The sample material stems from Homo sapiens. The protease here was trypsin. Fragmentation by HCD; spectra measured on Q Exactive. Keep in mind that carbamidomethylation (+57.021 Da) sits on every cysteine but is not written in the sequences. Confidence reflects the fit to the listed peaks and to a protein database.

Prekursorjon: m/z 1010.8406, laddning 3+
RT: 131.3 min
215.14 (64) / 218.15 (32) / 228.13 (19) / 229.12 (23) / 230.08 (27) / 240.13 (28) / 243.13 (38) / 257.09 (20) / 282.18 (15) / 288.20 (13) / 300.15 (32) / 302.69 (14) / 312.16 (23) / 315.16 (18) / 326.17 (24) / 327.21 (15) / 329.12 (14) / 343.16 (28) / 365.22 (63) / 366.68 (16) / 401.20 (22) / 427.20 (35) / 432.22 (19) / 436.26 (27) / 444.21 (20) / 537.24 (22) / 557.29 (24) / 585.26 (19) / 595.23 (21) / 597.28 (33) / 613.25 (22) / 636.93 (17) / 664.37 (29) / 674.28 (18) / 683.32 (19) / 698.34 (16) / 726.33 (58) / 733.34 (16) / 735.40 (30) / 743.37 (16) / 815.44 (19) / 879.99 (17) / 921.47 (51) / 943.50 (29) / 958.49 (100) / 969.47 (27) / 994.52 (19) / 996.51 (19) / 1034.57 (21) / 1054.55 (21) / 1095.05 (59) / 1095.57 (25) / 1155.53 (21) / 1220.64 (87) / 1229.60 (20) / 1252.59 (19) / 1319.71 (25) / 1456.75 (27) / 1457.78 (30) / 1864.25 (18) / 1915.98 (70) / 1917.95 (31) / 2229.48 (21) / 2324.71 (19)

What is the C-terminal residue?
Lysine (K)

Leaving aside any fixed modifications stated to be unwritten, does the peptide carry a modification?
The answer is no.

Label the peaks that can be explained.
218.15: y2, 365.22: y3, 436.26: y4, 664.37: y6, 735.40: y7, 921.47: y8, 1034.57: y9, 1220.64: y10, 1319.71: y11, 1456.75: y12, 1915.98: y17, 958.49: y17 2+, 1095.05: y20 2+, 300.15: b3, 401.20: b4, 743.37: b7, 613.25: b6-NH3, 726.33: b7-NH3, 215.14: int LT, 228.13: int NL, 229.12: int VE, 230.08: int DN, 240.13: int APA, 243.13: int EL, 343.16: int DNL, 557.29: int WLWA, 597.28: int PAAGYH

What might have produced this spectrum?
GELTDNLVAMAPAAGYHVWLWAVEAFAK 99%

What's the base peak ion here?
The ion y17 2+ gives the peak at m/z 958.49; it corresponds to the last 17 residues (PAAGYHVWLWAVEAFAK), charge 2+.